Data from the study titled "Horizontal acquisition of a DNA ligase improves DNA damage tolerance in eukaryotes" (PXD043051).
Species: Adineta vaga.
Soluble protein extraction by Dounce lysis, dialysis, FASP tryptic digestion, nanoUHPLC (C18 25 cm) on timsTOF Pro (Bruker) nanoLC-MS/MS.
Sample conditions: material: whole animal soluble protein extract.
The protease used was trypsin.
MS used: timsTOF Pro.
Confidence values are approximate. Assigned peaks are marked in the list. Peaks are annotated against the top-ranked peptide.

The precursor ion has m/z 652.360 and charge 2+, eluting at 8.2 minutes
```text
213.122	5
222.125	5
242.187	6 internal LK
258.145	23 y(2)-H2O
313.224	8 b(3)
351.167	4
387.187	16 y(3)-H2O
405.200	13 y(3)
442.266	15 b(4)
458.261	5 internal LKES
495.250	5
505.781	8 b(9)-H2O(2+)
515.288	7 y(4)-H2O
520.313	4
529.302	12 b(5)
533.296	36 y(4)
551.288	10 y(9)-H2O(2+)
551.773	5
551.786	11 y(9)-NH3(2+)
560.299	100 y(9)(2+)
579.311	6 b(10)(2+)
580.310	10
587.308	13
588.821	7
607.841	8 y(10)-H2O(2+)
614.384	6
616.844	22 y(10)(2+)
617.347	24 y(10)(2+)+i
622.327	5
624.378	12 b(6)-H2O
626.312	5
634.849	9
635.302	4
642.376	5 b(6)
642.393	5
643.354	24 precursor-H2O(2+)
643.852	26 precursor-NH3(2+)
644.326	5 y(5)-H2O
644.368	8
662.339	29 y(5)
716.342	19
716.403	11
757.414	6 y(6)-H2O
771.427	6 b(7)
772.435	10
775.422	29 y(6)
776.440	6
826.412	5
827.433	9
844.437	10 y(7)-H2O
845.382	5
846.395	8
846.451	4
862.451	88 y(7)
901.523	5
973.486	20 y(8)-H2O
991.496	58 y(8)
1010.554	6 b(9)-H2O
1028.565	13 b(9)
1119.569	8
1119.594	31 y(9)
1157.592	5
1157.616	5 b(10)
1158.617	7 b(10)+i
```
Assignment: ALKESLEKEEK
How sure: very high, 99%
Close rivals: n/a
Modifications: none
Molecular formula: C56H98N14O21
Share of listed intensity explained: 78%
Bond coverage: 10 of 10